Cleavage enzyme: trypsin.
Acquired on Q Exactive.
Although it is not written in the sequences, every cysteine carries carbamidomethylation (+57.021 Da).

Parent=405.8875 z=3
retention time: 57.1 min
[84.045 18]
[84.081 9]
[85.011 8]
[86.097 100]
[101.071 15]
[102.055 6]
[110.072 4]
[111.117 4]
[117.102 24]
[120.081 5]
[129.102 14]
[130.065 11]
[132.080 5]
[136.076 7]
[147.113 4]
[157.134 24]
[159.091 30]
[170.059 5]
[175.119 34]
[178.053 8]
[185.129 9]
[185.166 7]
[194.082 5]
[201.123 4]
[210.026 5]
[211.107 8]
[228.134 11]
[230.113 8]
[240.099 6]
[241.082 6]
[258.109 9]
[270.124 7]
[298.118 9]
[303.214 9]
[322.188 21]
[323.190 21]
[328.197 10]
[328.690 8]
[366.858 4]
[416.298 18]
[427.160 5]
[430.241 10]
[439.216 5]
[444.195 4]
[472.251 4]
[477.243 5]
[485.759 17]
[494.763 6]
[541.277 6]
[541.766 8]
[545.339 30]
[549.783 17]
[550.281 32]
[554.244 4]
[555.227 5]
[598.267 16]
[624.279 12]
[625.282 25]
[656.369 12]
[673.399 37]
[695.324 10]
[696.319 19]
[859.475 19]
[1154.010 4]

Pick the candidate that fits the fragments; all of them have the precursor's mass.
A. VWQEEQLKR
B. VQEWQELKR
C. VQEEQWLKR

Choice B, VQEWQELKR. Count the b and y ions that match: 4 for A, 9 for B and 7 for C.

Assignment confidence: 99%
Fragment annotation: 86.10 = imm L/I, 673.40 = y5, 175.12 = y1, 550.28 = y8-NH3 2+, 545.34 = y4, 159.09 = imm W, 859.48 = y6, 416.30 = y3, 84.05 = imm E-H2O, 485.76 = y7-H2O 2+, 549.78 = y8-H2O 2+, 101.07 = imm Q, 656.37 = y5-NH3, 228.13 = b2, 328.20 = y5-H2O 2+, 430.24 = y6 2+, 84.08 = imm K-NH3, 303.21 = y2, 258.11 = internal QE, 328.69 = y5-NH3 2+, 211.11 = b2-NH3, 230.11 = internal QE-CO, 102.06 = imm E, 240.10 = internal QE-H2O, 494.76 = y7 2+